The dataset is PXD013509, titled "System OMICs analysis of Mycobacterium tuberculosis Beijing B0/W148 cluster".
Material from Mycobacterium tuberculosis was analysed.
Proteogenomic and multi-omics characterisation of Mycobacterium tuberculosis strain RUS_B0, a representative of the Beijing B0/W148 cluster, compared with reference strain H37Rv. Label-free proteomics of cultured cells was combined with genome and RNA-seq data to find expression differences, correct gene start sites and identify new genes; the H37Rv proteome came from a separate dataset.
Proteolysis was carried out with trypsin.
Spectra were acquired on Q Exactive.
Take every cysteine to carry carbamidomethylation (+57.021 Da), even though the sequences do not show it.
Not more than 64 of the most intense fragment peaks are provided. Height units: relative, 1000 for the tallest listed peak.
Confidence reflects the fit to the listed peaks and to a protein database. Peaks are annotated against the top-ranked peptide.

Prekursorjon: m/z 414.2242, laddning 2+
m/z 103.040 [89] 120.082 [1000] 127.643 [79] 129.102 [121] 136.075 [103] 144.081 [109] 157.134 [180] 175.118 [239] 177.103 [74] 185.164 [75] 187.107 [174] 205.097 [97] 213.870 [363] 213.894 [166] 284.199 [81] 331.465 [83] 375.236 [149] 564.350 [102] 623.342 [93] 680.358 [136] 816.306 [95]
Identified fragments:
y1 +R	175.12
y3 +IS	375.24
y5 +TF	623.34
b2 +FG	205.10
a2	177.10
imm. F	120.08
Proposed sequence: FGTFISR
Probability: 85%
PTMs: none; Molecular formula: C39H58N10O10; Protein: HTH-type transcriptional regulator Rv1152 (Rv1152, O06550); Neutral mass: 826.434 Da